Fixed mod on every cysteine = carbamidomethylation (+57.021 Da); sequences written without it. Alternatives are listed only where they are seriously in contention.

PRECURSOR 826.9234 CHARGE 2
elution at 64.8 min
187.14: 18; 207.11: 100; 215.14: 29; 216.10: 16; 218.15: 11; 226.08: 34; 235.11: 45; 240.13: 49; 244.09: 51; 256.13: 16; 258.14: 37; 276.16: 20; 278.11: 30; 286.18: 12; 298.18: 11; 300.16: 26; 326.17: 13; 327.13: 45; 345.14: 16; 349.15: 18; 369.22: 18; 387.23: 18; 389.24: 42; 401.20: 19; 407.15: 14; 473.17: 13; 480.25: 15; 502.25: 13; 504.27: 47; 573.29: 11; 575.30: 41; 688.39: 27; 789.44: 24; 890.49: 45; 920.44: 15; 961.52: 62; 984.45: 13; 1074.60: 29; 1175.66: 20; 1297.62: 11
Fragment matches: 276.16 y2 +EK, 389.24 y3 +L, 504.27 y4 +D, 575.30 y5 +A, 688.39 y6 +L, 789.44 y7 +T, 890.49 y8 +T, 961.52 y9 +A, 1074.60 y10 +L, 1175.66 y11 +T, 235.11 b2 +AY, 349.15 b3 +N, 258.14 y2-H2O, 207.11 a2, 187.14 internal TL-CO, 215.14 internal TL, 216.10 internal NE-CO, 226.08 internal NE-H2O, 244.09 internal NE, 278.11 internal YN, 286.18 internal TLA, 300.16 internal LAD, 327.13 internal NET-H2O, 345.14 internal NET, 387.23 internal TLAT, 401.20 internal TLAD, 407.15 internal YNE
Peptide: AYNETLATTLADLEK
Confidence: 99%
Other contenders: n/a
Monoisotopic mass: 1651.8305 Da; Explained intensity: 81%; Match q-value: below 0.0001; Protein: BRE1 E3 ubiquitin ligase (LMXM_32_0590, E9B3P0); Protein positions: 424-438; Species: Leishmania mexicana; Neutral mass: 1651.832 Da; Order taken from the database: A1-Y2, E14-K15

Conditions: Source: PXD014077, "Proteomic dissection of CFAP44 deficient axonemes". The material is from Leishmania mexicana MHOM/GT/2001/U1103. Sample details: strain: MHOM/GT/2001/U1103 Cas9 T7; material: flagellar skeletons (axonemes) of promastigotes; genotype: parental (Cas9 T7); extract: detergent- and salt-insoluble flagellar skeleton fraction. Proteolysis was carried out with trypsin. Instrument and fragmentation method: Q Exactive, HCD.